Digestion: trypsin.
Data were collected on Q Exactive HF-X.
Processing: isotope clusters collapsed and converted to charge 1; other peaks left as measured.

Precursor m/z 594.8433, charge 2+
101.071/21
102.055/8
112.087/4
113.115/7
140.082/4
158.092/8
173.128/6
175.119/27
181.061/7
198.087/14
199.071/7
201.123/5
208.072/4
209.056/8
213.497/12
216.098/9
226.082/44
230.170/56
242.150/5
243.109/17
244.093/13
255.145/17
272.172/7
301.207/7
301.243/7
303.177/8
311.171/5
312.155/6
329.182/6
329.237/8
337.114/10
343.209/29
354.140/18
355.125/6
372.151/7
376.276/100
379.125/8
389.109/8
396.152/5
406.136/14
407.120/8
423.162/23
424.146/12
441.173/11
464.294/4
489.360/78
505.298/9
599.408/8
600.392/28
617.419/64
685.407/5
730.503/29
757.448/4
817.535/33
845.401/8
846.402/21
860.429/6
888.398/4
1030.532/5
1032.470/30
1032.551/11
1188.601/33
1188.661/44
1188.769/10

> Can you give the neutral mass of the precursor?
1187.672 Da, where the mass equals 2 times (m/z − 1.00728).

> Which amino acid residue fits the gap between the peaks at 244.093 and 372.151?
The difference is 128.058, which corresponds to glutamine (Q), residue mass 128.059.

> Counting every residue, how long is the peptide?
8 residues.

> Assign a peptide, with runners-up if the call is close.
ENQSLQIK[+229.1629]
Confidence: firm
Competing matches: none found

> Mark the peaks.
y1 (376.276), y2 (489.360), y3 (617.419), intact tag (230.170), b2-H2O (226.082), y5 (817.535), y4 (730.503), y3-NH3 (600.392), imm. Q (101.071), b3-H2O (354.140), internal NQ (243.109), b2 (244.093), b4-H2O (441.173), a2 (216.098), y3-H2O (599.408), a1 (102.055), b3 (372.151), internal QSL (329.182), internal SL-CO (173.128), b3-NH3 (355.125), internal QSL-H2O (311.171), internal SL (201.123), internal LQ (242.150), y6-H2O^2 (464.294)

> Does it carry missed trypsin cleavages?
None.

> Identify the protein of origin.
Early endosome antigen 1 (EEA1, Q15075), residues 1333 to 1340.